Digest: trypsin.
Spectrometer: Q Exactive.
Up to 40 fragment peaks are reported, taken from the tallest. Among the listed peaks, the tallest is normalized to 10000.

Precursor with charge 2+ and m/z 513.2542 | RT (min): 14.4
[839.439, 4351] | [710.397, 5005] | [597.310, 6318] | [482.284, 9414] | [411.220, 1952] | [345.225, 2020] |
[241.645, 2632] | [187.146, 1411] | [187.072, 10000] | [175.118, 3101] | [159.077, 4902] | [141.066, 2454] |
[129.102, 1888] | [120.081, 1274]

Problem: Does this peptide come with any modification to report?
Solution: None.

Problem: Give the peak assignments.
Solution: 175.12 (y1 +R), 345.23 (y3 +AV), 482.28 (y4 +H), 241.65 (y4^2+), 597.31 (y5 +D), 710.40 (y6 +L), 839.44 (y7 +E), 187.07 (b2 +GE), 411.22 (y7-H2O^2+), 159.08 (a2)

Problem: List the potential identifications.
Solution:
1. GEELDHAVR - 0.99

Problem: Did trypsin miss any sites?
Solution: No.